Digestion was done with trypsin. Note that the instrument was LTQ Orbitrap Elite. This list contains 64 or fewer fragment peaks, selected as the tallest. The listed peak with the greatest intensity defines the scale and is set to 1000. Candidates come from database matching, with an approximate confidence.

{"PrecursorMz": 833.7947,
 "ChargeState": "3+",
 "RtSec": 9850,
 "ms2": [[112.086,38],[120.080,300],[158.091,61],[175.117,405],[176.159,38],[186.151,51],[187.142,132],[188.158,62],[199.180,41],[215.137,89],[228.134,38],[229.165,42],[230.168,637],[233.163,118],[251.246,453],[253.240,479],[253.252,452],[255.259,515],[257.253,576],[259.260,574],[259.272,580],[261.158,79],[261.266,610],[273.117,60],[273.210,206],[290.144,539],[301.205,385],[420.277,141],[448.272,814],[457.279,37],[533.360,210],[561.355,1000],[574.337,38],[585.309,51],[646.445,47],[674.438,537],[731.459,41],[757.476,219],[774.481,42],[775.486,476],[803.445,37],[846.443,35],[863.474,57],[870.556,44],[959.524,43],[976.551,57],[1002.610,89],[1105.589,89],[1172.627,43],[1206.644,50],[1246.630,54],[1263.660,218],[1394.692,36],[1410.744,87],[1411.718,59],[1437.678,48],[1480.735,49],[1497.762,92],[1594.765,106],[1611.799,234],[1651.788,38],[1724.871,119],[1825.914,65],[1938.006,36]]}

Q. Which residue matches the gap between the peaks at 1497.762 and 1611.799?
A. A gap of 114.037 fits asparagine (N), residue mass 114.043.

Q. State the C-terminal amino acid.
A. R, that is, arginine.

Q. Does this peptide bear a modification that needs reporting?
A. Yes, the peptide is modified: a TMT 6/10/11-plex tag on the N-terminus and a TMT 6/10/11-plex tag on K15.

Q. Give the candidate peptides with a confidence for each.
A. (tmt)-AFIITINSFGTELTK(tmt)DDR, probability 0.99

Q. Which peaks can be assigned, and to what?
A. 175.117 = y1+, 290.144 = y2+, 863.474 = y5+, 976.551 = y6+, 1105.589 = y7+, 1206.644 = y8+, 1263.660 = y9+, 1497.762 = y11+, 1611.799 = y12+, 301.205 = b1+, 448.272 = b2+, 561.355 = b3+, 674.438 = b4+, 775.486 = b5+, 1002.610 = b7+, 158.091 = y1-NH3+, 273.117 = y2-NH3+, 846.443 = y5-NH3+, 959.524 = y6-NH3+, 1246.630 = y9-NH3+, 1480.735 = y11-NH3+, 1594.765 = y12-NH3+, 757.476 = b5-H2O+, 870.556 = b6-H2O+, 273.210 = a1+, 420.277 = a2+, 533.360 = a3+, 646.445 = a4+, 187.142 = internal IT-CO, 215.137 = internal IT, 228.134 = internal IN, 233.163 = internal FI-CO, 261.158 = internal FI, 574.337 = internal TK(tmt)D, 112.086 = R-NH3 immonium, 120.080 = F immonium, 230.168 = tag ion

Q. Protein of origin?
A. V-type proton ATPase subunit (MGAL_10B042945, A0A8B6G7D2), residues 220 to 237.

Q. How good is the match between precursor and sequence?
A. The calculated m/z equals 833.8002; accordingly, the error equals -6.5 ppm.

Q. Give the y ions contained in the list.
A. y1, y2, y5, y6, y7, y8, y9, y11 and y12.

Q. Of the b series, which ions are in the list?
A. b1, b2, b3, b4, b5 and b7.